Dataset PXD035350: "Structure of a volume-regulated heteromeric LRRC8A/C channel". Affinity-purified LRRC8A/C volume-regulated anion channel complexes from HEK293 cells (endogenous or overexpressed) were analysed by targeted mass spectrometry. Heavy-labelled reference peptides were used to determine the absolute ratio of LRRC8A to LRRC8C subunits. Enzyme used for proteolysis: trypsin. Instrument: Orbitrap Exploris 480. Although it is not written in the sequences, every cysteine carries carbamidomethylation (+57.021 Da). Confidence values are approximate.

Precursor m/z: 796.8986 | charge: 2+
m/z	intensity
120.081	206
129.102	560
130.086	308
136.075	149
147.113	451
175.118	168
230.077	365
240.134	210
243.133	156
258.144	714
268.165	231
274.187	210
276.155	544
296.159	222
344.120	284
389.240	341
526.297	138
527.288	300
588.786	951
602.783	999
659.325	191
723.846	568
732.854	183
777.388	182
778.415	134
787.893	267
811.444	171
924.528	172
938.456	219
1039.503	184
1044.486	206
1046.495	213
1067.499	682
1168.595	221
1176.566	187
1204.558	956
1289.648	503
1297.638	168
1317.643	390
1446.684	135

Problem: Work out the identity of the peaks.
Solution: 129.102 y1-H2O+ | 130.086 y1-NH3+ | 147.113 y1+ | 243.133 int(IE) | 258.144 y2-H2O+ | 268.165 a3+ | 276.155 y2+ | 296.159 b3+ | 389.240 y3+ | 526.297 y4+ | 527.288 y8++ | 602.783 b10++ | 659.325 b11++ | 723.846 b12++ | 787.893 precursor-H2O++ | 811.444 y6+ | 924.528 y7+ | 938.456 b8+ | 1039.503 a9+ | 1067.499 b9+ | 1168.595 y9+ | 1176.566 a10+ | 1204.558 b10+ | 1289.648 a11+ | 1297.638 y10+ | 1317.643 b11+ | 1446.684 b12+

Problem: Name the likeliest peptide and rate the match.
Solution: [-17.0265]-QAIEDELREHIEK, 99%

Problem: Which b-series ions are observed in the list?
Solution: b3, b8, b9, b10, b11 and b12.

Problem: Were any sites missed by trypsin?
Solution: 1, on the C-terminal side of R8.